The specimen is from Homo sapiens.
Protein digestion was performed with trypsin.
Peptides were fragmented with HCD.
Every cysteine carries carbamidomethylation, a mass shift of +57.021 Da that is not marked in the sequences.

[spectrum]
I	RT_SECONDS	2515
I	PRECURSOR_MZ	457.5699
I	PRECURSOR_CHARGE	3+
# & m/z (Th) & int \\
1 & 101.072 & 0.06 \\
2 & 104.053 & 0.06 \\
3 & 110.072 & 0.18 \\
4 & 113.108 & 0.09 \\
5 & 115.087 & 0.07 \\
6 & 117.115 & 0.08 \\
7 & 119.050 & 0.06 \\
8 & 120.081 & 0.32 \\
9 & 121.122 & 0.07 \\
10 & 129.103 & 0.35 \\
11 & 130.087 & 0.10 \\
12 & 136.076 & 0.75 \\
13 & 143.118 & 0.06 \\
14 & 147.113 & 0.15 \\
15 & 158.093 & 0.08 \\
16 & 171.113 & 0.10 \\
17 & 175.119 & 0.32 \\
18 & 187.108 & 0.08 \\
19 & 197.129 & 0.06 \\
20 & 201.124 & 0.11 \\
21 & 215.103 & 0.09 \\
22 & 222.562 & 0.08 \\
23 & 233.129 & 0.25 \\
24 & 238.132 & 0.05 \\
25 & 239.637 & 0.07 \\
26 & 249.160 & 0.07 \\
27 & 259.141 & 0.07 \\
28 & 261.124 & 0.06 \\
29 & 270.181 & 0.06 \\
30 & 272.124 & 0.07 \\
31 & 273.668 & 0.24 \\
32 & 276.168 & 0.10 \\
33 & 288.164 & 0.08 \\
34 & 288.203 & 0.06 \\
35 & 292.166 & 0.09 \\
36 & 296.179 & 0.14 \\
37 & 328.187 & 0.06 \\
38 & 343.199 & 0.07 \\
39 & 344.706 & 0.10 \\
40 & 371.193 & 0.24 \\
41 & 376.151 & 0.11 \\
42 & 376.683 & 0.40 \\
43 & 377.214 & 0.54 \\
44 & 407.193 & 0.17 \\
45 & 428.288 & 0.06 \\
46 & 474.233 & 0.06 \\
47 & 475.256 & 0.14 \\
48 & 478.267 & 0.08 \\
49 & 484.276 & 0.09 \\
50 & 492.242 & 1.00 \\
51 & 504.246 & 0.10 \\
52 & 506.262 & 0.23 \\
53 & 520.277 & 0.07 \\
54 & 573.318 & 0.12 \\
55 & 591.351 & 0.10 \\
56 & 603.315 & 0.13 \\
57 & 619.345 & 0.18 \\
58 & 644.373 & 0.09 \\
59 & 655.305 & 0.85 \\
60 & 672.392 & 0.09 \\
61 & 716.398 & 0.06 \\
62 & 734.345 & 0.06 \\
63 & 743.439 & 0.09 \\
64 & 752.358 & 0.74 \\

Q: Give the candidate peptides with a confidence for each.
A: YKDVLPYDTTR
P(correct): 0.98
Could also be: none

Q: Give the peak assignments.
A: y4 492.24, y5 655.31, immonium Y 136.08, y6 752.36, y3 377.21, y6²⁺ 376.68, y1 175.12, int(PY-CO) 233.13, b4 506.26, b5 619.35, b3 407.19, int(PYD) 376.15, y2 276.17, a5 591.35, int(DV) 215.10, b2 292.17, int(DV-CO) 187.11, a4 478.27, y1-NH3 158.09, y2-NH3 259.14, int(KDV) 343.20, int(DVL) 328.19, y6-H2O 734.35, b6 716.40, int(PY) 261.12, y4-H2O 474.23

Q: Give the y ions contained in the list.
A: y1, y2, y3, y4, y5 and y6.

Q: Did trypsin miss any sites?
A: Missed sites: 1, after K2.